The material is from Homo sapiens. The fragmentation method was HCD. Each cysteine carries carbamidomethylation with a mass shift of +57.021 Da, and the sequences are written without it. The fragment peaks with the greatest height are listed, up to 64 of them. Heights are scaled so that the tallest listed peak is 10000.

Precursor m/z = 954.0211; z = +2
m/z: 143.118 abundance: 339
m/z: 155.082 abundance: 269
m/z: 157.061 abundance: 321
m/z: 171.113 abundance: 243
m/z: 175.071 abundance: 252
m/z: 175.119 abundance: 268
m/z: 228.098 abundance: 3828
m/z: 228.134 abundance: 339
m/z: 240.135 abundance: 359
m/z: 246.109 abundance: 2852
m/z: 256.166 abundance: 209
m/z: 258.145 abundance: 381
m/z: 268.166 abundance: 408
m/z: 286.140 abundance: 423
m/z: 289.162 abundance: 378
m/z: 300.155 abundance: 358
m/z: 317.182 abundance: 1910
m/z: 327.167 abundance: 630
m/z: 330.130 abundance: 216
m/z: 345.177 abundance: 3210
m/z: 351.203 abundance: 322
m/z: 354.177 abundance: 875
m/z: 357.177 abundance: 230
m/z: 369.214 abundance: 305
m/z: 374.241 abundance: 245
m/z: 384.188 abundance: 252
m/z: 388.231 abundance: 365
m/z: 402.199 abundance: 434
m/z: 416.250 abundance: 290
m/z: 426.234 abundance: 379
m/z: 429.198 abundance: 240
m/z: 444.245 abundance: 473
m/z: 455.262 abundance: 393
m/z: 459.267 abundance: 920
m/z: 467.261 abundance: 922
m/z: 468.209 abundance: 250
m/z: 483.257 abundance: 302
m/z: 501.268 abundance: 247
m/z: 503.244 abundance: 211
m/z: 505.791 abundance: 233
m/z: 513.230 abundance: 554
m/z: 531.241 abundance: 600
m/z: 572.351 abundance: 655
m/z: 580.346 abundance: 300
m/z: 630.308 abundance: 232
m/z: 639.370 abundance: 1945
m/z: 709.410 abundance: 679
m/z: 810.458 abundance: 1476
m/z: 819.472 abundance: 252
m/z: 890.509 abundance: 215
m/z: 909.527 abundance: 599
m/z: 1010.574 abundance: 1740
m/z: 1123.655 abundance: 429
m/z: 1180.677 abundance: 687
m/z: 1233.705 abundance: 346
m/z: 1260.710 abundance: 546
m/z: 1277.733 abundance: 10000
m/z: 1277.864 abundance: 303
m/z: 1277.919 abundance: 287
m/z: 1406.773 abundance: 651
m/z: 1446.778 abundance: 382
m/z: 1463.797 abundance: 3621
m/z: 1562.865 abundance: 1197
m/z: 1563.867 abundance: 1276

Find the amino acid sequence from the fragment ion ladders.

The neutral mass of the precursor (m/z 954.0211, 2+) is 1906.028 Da.

Starting from water plus a proton (19.018), the y series reads from the C-terminus:
y1 175.119: +156.101 = R
y2 289.162: +114.043 = N
y3 388.231: +99.069 = V
y4 459.267: +71.036 = A
y5 572.351: +113.084 = L/I
y6 709.410: +137.059 = H
y7 810.458: +101.048 = T
y8 909.527: +99.069 = V
y9 1010.574: +101.047 = T
y10 1123.655: +113.081 = L/I
y11 1180.677: +57.022 = G
y12 1277.733: +97.056 = P
y13 1406.773: +129.040 = E
y14 1463.797: +57.024 = G
y15 1562.865: +99.068 = V
Gap from the last y ion to MH+: 344.17 = an open gap

b ladder, starting at 1.007 for a proton, read from the N-terminus:
b2 175.071: +174.064 = perhaps S + S
b3 246.109: +71.038 = A
b4 345.177: +99.068 = V
b5 444.245: +99.068 = V
b6 501.268: +57.023 = G
b7 630.308: +129.040 = E

The steps fix [174.064 Da]AVVGEPGLTVTHLAVNR, where a mass stands for residues that they leave open. Mass does not tell L from I, so L stands for either.

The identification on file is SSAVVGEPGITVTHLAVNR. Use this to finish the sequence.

SS accounts for the 174.064 gap (calc. 174.064).
Its calculated mass is 1906.027 Da, and the precursor gives 1906.028.

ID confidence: secure
Fragment matches:
175.119  y1
289.162  y2
388.231  y3
459.267  y4
572.351  y5
709.410  y6
810.458  y7
909.527  y8
1010.574  y9
505.791  y9(2+)
1123.655  y10
1180.677  y11
1277.733  y12
639.370  y12(2+)
1406.773  y13
1463.797  y14
1562.865  y15
175.071  b2
246.109  b3
345.177  b4
444.245  b5
501.268  b6
630.308  b7
1260.710  y12-NH3
1446.778  y14-NH3
157.061  b2-H2O
228.098  b3-H2O
327.167  b4-H2O
426.234  b5-H2O
483.257  b6-H2O
317.182  a4
416.250  a5
143.118  AV-CO internal
155.082  PG internal
171.113  AV internal
240.135  SAV-H2O internal
256.166  VVG internal
258.145  SAV internal
268.166  PGI internal
286.140  VGE internal
369.214  PGIT internal
1563.867  y15 13C